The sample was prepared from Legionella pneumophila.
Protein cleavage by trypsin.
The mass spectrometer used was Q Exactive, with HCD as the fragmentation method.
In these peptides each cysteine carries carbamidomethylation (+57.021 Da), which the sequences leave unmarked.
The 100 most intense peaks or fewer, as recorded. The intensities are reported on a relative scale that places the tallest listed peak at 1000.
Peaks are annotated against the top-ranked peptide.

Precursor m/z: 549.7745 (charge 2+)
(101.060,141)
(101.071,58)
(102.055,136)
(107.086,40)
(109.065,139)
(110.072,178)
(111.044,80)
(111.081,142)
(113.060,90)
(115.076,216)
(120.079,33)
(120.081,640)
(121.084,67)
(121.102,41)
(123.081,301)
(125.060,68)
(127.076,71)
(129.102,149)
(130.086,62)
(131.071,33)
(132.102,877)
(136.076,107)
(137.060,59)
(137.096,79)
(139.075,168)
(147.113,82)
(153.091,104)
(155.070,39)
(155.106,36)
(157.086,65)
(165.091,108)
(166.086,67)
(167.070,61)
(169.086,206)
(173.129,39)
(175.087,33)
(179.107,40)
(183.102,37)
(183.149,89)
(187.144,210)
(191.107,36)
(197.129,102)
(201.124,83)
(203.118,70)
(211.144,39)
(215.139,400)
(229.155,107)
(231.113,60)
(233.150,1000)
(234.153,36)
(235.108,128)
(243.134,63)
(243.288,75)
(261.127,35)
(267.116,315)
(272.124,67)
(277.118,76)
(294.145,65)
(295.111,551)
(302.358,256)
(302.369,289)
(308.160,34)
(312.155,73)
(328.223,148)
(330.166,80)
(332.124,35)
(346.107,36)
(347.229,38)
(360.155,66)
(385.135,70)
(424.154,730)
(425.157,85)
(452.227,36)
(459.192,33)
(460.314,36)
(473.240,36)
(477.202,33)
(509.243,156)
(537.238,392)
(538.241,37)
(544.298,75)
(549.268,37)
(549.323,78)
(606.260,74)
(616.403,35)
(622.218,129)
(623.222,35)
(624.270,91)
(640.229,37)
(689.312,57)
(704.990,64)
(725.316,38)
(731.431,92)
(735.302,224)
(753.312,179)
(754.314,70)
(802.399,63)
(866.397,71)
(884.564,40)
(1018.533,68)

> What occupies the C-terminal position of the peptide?
The residue is leucine or isoleucine (L/I).

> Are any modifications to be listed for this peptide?
Yes, it is modified: oxidation on M1.

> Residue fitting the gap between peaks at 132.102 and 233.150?
Peak-to-peak difference 101.048; matches threonine (T), residue mass 101.048.

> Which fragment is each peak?
132.102 is y1 | 233.150 is y2 | 295.111 is b2 | 424.154 is b3 | 537.238 is b4 | 624.270 is b5 | 753.312 is b6 | 866.397 is b7 | 215.139 is y2-18 | 328.223 is y3-18 | 544.298 is y5-18 | 231.113 is b2-64 | 360.155 is b3-64 | 473.240 is b4-64 | 606.260 is b5-18 | 689.312 is b6-64 | 735.302 is b6-18 | 802.399 is b7-64 | 267.116 is a2 | 509.243 is a4 | 725.316 is a6 | 173.129 is internal IS-28 | 201.124 is internal IS | 243.134 is internal EI | 277.118 is internal FE | 312.155 is internal EIS-18 | 330.166 is internal EIS | 102.055 is immonium E | 120.081 is immonium F | 121.084 is immonium F M+1 | 234.153 is y2 M+1 | 425.157 is b3 M+1 | 538.241 is b4 M+1 | 754.314 is b6 M+1

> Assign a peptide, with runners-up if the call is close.
M[Oxidation]FEISELTL [confident]

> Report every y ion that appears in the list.
y1 and y2.

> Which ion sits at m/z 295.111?
The signal at m/z 295.111 is annotated b2: the first 2 residues (MF), charge 1+.

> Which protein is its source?
DUF945 domain-containing protein (JBK99_07375, A0A4V4P5E0), residues 257 to 265 (other genes whose proteins hold it: 5).

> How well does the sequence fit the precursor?
The deviation from the calculated m/z of 549.7730 is +2.7 ppm.